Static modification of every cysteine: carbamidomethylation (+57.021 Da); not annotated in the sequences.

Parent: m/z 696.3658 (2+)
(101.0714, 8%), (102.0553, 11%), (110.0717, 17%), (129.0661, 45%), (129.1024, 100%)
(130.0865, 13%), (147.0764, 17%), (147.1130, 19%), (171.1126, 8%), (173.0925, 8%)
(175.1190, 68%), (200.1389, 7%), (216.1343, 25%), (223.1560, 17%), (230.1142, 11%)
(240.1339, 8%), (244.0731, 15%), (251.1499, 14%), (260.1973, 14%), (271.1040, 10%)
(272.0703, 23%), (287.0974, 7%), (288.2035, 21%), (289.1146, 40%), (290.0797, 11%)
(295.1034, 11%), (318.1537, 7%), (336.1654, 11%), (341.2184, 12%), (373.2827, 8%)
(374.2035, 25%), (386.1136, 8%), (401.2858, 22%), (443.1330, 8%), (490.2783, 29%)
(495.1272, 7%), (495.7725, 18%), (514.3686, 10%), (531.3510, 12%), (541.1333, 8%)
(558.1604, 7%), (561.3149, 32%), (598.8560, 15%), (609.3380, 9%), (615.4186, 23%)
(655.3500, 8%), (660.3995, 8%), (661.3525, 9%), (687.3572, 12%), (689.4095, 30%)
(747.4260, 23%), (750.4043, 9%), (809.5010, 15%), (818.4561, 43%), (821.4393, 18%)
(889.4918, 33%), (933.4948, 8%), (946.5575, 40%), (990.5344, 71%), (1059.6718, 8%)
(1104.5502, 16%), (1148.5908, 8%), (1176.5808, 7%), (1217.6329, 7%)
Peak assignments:
175.1190	y1
490.2783	y4
561.3149	y5
689.4095	y6
818.4561	y7
889.4918	y8
990.5344	y9
495.7725	y9²⁺
609.3380	y12²⁺
289.1146	b4
271.1040	b4-H2O
147.0764	a2
687.3572	precursor-H2O²⁺
102.0553	imm E
Top candidate: SSGGITAEKAPFAR, 99%
PTMs: none; Molecular formula: C60H98N18O20; Calculated monoisotopic mass: 1390.7205 Da; Precursor mass error: -2.5 ppm; Matched intensity: 35%; Bond coverage: 9 of 13; Protein: Malic enzyme (EmuJ_001145700, A0A068YNF1); Organism: Echinococcus multilocularis

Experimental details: organism=Echinococcus multilocularis. The study characterises the proteome of in vitro grown Echinococcus multilocularis metacestodes, comparing vesicle tissue, vesicle fluid and conditioned culture medium, plus vesicle fluid from infected mice, and uses targeted proteomics to follow uptake of HA-tagged antigen B subunits. Cleaved with trypsin. Note that fragmentation was by HCD.